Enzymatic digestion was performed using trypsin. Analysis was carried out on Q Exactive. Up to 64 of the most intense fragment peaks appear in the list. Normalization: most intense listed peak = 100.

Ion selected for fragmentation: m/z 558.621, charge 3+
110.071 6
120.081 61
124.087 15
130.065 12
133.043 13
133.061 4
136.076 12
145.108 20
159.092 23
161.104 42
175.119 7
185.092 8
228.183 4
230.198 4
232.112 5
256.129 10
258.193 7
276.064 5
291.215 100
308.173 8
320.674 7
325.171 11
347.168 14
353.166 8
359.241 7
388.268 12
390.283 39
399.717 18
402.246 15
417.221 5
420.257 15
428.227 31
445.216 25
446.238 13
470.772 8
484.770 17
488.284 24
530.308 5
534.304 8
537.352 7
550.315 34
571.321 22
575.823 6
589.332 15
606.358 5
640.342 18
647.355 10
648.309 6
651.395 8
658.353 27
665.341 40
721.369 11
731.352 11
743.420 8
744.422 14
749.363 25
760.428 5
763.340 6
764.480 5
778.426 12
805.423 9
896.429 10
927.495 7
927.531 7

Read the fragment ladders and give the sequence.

The precursor at m/z 558.621 with charge 3+ has a neutral mass of 1672.841 Da.

Series: y; read from: C-terminus; start: water plus a proton (19.018):
y1 291.215: +272.197 = K(+144.10)
y2 390.283: +99.068 = V
y3 550.315: +160.032 = C(+57.02)
y4 665.341: +115.026 = D
y5 778.426: +113.085 = L/I
Delta mass, final y ion to intact peptide (MH+): 895.42 = an unassigned stretch

Reading the b ions from the N-terminus, with a proton (1.007) as the start:
b1 258.193: +257.186 = L/I with the terminal +144.10
b2 359.241: +101.048 = T
b3 488.284: +129.043 = E
b4 589.332: +101.048 = T
b5 749.363: +160.031 = C(+57.02)
b6 896.429: +147.066 = F

With a calculated mass of 1672.841 Da, [+144.1021]-LTETC[+57.0215]FLDC[+57.0215]VK[+144.1021] is the matched peptide. The steps do not tell L from I, so the letters chosen there are not shown by the ladders.

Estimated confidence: near certain
Interpreted peaks:
- Imm-F, 120.081
- Imm-C(cam), 133.043
- whole tag, 145.108
- a_1, 230.198
- b_1, 258.193
- internal DC[+57.0215], 276.064
- y_1, 291.215
- b_2, 359.241
- y_2, 390.283
- b_3, 488.284
- y_3, 550.315
- b_4-H2O, 571.321
- b_4, 589.332
- y_4-NH3, 648.309
- y_4, 665.341
- a_5, 721.369
- b_5-H2O, 731.352
- b_5, 749.363
- y_5, 778.426
- b_6, 896.429